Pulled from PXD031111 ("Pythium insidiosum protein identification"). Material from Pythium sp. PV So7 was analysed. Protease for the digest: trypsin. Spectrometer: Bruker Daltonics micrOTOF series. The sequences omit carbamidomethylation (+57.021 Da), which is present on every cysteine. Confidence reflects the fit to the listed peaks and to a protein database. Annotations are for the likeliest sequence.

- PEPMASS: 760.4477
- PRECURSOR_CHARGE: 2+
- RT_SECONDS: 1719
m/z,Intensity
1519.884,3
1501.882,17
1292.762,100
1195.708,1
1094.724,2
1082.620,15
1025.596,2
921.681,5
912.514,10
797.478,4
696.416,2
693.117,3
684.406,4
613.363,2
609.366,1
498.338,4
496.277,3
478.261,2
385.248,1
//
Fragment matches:
mz,ion
385.248,y3 +LPR
498.338,y4 +I
613.363,y5 +D
684.406,y6 +A
797.478,y7 +L
912.514,y8 +D
1025.596,y9 +L
1082.620,y10 +G
1195.708,y11 +I
1292.762,y12 +P
696.416,y13 2+ +V
478.261,b5-NH3
1519.884,parent
496.277,int PIGLD
Best candidate: QVPIGLDLADILPR (very high, 99%)
Modifications: none
Calculated monoisotopic mass: 1518.8770 Da
Error: +2.5 ppm
Matched intensity: 85%
Bond coverage: 11 of 13
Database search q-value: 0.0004